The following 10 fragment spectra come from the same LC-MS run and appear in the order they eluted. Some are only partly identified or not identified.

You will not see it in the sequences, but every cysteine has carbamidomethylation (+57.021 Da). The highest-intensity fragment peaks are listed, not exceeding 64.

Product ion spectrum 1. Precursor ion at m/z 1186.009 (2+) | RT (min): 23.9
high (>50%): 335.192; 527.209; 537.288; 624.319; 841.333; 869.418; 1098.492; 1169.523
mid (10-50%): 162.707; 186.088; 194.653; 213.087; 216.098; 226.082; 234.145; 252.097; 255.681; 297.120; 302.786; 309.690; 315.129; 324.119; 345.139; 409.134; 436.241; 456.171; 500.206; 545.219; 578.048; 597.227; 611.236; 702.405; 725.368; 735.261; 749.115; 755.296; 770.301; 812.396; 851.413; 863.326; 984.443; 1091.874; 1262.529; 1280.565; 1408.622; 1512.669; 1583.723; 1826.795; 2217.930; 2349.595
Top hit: ETENAENASQQANDGSTSTTTSK
ID confidence: 99%
Modifications: none
Bonds covered: 14 of 22
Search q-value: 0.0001
Taxon: Saccharomyces cerevisiae
Fragment ions: 186.088 (int. NA) | 213.087 (b2-H2O) | 216.098 (int. SQ) | 234.145 (y2) | 297.120 (int. ENA-H2O) | 315.129 (int. ENA) | 335.192 (y3) | 345.139 (int. TEN) | 436.241 (y4) | 456.171 (b4-H2O) | 527.209 (b5-H2O) | 537.288 (y5) | 545.219 (b5) | 624.319 (y6) | 725.368 (y7) | 770.301 (b7-H2O) | 812.396 (y8) | 841.333 (b8-H2O) | 851.413 (y9-H2O) | 869.418 (y9) | 984.443 (y10) | 1098.492 (y11) | 1169.523 (y12) | 1280.565 (y13-NH3) | 1408.622 (y14-NH3) | 1512.669 (y15) | 1583.723 (y16) | 1826.795 (y18)

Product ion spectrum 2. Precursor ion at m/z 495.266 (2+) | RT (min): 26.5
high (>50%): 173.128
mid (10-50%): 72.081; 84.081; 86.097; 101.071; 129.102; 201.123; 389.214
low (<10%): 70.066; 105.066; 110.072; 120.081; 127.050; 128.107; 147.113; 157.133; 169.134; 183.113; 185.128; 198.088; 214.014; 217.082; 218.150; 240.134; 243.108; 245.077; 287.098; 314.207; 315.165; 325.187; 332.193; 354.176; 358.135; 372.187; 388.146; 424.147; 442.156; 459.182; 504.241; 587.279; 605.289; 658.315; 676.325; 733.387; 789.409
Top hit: TVLATDGNAK
ID confidence: 99%
Modifications: none
Bonds covered: 8 of 9
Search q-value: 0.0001
Taxon: Saccharomyces cerevisiae
Fragment ions: 72.081 (imm(V)) | 84.081 (imm(K-NH3)) | 86.097 (imm(L/I)) | 129.102 (y1-H2O) | 147.113 (y1) | 157.133 (int. LA-CO) | 173.128 (a2) | 183.113 (b2-H2O) | 185.128 (int. LA) | 201.123 (b2) | 217.082 (int. TD) | 218.150 (y2) | 243.108 (int. GNA) | 287.098 (int. DGN) | 314.207 (b3) | 315.165 (y3-NH3) | 332.193 (y3) | 358.135 (int. DGNA) | 372.187 (y4-NH3) | 388.146 (int. TDGN) | 389.214 (y4) | 504.241 (y5) | 587.279 (y6-H2O) | 605.289 (y6) | 658.315 (y7-H2O) | 676.325 (y7) | 789.409 (y8)

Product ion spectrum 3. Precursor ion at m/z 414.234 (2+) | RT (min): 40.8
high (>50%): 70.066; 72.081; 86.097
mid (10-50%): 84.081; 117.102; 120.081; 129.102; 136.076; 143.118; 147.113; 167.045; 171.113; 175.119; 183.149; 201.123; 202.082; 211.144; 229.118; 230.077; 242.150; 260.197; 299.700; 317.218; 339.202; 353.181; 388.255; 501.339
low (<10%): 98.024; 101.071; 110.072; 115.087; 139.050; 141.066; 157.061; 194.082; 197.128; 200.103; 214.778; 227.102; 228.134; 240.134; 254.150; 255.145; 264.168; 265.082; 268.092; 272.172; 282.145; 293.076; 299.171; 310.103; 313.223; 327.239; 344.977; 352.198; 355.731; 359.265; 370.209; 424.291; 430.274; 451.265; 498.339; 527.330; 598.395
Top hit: NDPIAGLK
ID confidence: 99%
Modifications: none
Bonds covered: 6 of 7
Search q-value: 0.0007
Taxon: Saccharomyces cerevisiae
Fragment ions: 70.066 (imm(P)) | 84.081 (imm(K-NH3)) | 86.097 (imm(L/I)) | 129.102 (y1-H2O) | 147.113 (y1) | 202.082 (a2) | 230.077 (b2) | 242.150 (int. IAG) | 260.197 (y2) | 299.700 (y6^2+) | 310.103 (b3-NH3) | 317.218 (y3) | 339.202 (int. PIAG) | 388.255 (y4) | 501.339 (y5) | 598.395 (y6)

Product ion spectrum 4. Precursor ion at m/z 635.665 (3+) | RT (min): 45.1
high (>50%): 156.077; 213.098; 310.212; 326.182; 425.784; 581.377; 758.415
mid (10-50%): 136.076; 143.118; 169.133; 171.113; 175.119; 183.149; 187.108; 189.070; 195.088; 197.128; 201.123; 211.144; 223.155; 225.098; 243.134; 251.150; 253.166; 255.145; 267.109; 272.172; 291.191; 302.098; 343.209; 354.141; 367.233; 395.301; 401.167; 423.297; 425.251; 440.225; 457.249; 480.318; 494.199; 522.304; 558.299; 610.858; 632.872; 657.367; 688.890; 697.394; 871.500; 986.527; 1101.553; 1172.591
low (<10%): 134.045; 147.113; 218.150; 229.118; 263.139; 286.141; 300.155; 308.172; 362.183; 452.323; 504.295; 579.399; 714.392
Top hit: ESASHETPTDLRPVIPR
ID confidence: 90%
Modifications: none
Bonds covered: 6 of 16
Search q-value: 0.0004
Taxon: Saccharomyces cerevisiae
Fragment ions: 175.119 (y1) | 255.145 (y2-NH3) | 272.172 (y2) | 291.191 (y5^2+) | 425.784 (y7^2+) | 494.199 (b5-H2O) | 581.377 (y5) | 632.872 (y11^2+) | 697.394 (y12^2+)

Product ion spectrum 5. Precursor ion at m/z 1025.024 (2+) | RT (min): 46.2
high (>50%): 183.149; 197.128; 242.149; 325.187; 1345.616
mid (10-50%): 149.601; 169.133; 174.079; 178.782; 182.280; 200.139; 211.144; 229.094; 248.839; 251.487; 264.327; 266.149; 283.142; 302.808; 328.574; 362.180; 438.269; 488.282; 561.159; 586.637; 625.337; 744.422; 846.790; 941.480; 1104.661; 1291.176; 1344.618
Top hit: VPAPLNLSDSNTNTHGGNIK
ID confidence: 90%
Modifications: none
Bonds covered: 5 of 19
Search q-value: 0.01
Taxon: Saccharomyces cerevisiae
Fragment ions: 169.133 (a2) | 197.128 (b2) | 229.094 (int. GGN) | 266.149 (int. PAP) | 325.187 (int. PLN) | 438.269 (int. PLNL) | 488.282 (y5) | 625.337 (y6) | 941.480 (y9) | 1344.618 (y13)

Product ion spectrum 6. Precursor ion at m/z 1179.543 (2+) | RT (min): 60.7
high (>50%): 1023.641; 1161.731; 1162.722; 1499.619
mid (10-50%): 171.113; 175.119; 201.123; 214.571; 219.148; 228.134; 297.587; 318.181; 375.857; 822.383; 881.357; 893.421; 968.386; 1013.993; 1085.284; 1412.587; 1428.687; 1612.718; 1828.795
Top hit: AVFVNGGTISSNSGVSSVCECAR
ID confidence: 90%
Modifications: only the fixed ones
Bonds covered: 7 of 22
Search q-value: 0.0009
Taxon: Saccharomyces cerevisiae
Fragment ions: 171.113 (b2) | 175.119 (y1) | 318.181 (b3) | 881.357 (y7) | 968.386 (y8) | 1412.587 (y13) | 1499.619 (y14)

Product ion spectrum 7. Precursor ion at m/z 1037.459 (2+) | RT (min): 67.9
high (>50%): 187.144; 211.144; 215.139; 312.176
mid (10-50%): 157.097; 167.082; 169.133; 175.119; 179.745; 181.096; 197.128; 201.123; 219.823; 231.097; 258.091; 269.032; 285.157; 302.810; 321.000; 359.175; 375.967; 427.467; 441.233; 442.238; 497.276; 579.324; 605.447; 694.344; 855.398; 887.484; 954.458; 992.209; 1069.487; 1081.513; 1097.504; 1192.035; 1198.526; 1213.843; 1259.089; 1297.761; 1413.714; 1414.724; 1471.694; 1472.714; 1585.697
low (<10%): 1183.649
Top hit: TEGGSTETLEDVAEDIDHR
ID confidence: 90%
Modifications: none
Bonds covered: 7 of 18
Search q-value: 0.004
Taxon: Saccharomyces cerevisiae
Fragment ions: 175.119 (y1) | 231.097 (b2) | 312.176 (y2) | 855.398 (y7) | 954.458 (y8) | 1069.487 (y9) | 1198.526 (y10)

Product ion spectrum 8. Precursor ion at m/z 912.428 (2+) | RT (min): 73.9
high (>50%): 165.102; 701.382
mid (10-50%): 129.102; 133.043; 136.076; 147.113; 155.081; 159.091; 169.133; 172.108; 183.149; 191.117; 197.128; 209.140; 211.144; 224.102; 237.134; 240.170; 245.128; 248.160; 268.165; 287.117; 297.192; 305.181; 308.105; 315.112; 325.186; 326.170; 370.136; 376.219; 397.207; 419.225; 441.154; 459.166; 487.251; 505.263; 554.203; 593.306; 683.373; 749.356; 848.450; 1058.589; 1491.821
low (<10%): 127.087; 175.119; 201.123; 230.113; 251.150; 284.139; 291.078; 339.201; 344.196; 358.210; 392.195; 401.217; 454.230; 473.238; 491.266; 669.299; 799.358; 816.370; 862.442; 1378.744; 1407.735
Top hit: FCPGCGSPLFPVEAGTK
ID confidence: 99%
Modifications: only the fixed ones
Bonds covered: 9 of 16
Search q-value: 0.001
Taxon: Saccharomyces cerevisiae
Fragment ions: 129.102 (y1-H2O) | 133.043 (imm(C(cam))) | 147.113 (y1) | 230.113 (int. AGT) | 248.160 (y2) | 305.181 (y3) | 308.105 (b2) | 315.112 (int. CPG) | 326.170 (int. PVE) | 344.196 (int. FPV) | 358.210 (y4-H2O) | 376.219 (y4) | 397.207 (int. PVEA) | 454.230 (int. PVEAG) | 459.166 (int. PGCGS) | 473.238 (int. FPVE) | 487.251 (y5-H2O) | 505.263 (y5) | 593.306 (y12-NH3^2+) | 683.373 (y7-H2O) | 701.382 (y7) | 848.450 (y8) | 1058.589 (y10)

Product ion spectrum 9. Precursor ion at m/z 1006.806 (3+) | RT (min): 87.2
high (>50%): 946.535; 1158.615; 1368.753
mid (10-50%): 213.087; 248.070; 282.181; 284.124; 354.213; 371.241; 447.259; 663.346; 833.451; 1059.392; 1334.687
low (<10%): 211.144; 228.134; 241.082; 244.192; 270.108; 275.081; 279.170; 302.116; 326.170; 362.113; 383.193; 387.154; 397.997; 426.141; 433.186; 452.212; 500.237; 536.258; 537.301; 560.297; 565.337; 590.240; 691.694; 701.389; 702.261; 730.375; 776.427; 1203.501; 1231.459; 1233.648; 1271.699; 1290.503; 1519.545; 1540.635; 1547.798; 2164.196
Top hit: SCGGVFCQEHSSNSIPLPDLGIYEPVR
ID confidence: 90%
Modifications: only the fixed ones
Bonds covered: 10 of 26
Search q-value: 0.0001
Taxon: Saccharomyces cerevisiae
Fragment ions: 211.144 (int. IP) | 213.087 (int. PD) | 248.070 (b2) | 275.081 (int. CGG) | 326.170 (int. LPD) | 354.213 (y3-NH3) | 362.113 (b4) | 371.241 (y3) | 383.193 (int. PDLG) | 447.259 (int. LGIY) | 590.240 (b6-H2O) | 663.346 (y5) | 776.427 (y6) | 833.451 (y7) | 946.535 (y8) | 1158.615 (y10) | 1231.459 (b11-H2O) | 1271.699 (y11) | 1368.753 (y12)

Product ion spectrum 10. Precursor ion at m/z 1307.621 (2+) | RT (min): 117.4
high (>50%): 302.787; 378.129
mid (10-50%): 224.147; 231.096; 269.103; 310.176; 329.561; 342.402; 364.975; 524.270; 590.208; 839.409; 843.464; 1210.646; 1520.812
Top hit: ETFDDLEEDPLTGSILDTVDVYK
ID confidence: 60%
Fragment ions: 231.096 (b2) | 310.176 (y2) | 378.129 (int. FDD) | 524.270 (y4) | 590.208 (b5-H2O) | 839.409 (y7) | 1520.812 (y14)

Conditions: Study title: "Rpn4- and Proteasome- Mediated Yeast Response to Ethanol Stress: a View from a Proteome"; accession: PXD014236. The analysed material came from Saccharomyces cerevisiae. Experimental condition: medium: YPD. The sample was digested using trypsin. Acquisition instrument: Q Exactive HF.